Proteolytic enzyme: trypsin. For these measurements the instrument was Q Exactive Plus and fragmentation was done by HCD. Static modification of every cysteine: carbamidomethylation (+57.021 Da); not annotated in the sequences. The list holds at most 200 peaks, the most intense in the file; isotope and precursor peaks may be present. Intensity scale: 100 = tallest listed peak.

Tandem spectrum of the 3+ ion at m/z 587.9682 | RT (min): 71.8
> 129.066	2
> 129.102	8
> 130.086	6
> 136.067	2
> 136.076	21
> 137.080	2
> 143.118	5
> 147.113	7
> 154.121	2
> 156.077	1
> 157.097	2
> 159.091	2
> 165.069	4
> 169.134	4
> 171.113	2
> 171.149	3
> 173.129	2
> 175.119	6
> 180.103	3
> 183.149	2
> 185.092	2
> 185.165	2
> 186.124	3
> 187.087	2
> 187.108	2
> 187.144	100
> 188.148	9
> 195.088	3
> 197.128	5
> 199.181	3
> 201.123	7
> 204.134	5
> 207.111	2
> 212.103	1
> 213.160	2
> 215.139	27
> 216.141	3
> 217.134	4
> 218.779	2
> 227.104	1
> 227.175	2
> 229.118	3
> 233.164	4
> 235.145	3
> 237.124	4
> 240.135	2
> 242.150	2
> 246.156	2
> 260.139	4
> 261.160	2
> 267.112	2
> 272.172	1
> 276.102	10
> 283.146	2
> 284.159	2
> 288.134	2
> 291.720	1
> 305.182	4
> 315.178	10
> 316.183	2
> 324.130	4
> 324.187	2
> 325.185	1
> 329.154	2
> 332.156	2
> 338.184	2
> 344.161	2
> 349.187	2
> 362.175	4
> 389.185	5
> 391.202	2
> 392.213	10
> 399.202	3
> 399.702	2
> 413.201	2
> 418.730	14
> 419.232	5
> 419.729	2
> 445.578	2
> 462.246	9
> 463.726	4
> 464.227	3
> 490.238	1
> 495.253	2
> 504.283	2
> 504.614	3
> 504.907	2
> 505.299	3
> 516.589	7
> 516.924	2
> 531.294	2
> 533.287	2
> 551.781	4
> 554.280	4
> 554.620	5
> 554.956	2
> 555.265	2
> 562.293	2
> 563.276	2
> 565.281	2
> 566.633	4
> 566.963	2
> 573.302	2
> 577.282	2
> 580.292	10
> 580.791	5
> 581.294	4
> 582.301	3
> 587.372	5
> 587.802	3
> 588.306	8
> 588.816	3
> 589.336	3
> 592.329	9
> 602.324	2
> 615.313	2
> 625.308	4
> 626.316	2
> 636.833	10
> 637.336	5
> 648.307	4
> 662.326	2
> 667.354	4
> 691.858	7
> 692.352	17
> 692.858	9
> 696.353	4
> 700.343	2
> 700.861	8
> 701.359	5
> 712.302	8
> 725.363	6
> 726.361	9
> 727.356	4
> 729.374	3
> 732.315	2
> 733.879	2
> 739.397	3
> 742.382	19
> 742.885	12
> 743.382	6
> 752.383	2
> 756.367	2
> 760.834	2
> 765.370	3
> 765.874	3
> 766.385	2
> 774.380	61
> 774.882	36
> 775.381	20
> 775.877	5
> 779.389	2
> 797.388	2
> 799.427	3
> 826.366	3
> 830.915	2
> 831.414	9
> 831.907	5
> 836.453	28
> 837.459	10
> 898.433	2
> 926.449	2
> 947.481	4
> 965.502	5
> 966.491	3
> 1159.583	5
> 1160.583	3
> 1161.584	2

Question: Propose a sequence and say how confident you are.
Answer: {"TLM(ox)QLGHEPFSLSTGK": "99%"}

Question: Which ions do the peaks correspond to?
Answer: y1+ (147.113), y2+ (204.134), y3+ (305.182), y4+ (392.213), y5+ (505.299), y6+ (592.329), y7+ (739.397), y8+ (836.453), y8++ (418.730), y9+ (965.502), y10++ (551.781), y11+ (1159.583), y11++ (580.292), y12++ (636.833), y13++ (700.861), y14++ (774.380), y14+++ (516.589), y15++ (830.915), y15+++ (554.280), b2+ (215.139), b3+ (362.175), b4+ (490.238), b7+ (797.388), b7++ (399.202), b8+ (926.449), b8++ (463.726), y1-H2O+ (129.102), y1-NH3+ (130.086), y2-H2O+ (186.124), y2-NH3+ (187.108), y9-H2O+ (947.481), y13-H2O++ (691.858), y13-NH3++ (692.352), y14-CH4SO++ (742.382), y14-H2O++ (765.370), y14-NH3++ (765.874), b2-H2O+ (197.128), b3-H2O+ (344.161), b7-H2O+ (779.389), a2+ (187.144), p-CH4SO+++ (566.633), internal LG-CO (143.118), internal LG (171.113), internal SL-CO (173.129), internal GH (195.088), internal SL (201.123), internal EP (227.104), internal QL (242.150), internal M(ox)Q (276.102), internal GHE (324.130), internal LM(ox)Q (389.185), a2+ 13C (188.148), b2+ 13C (216.141), b7++ 13C (399.702), y8++ 13C (419.232), y8++ 13C2 (419.729), b8++ 13C (464.227), y14+++ 13C (516.924), p-CH4SO+++ 13C (566.963), y11++ 13C (580.791), y11++ 13C2 (581.294), y12++ 13C (637.336), y13-NH3++ 13C (692.858), y13++ 13C (701.359), y14-CH4SO++ 13C (742.885), y14-CH4SO++ 13C2 (743.382), y14++ 13C (774.882), y14++ 13C2 (775.381), y14++ 13C3 (775.877), y8+ 13C (837.459), y11+ 13C (1160.583), y11+ 13C2 (1161.584)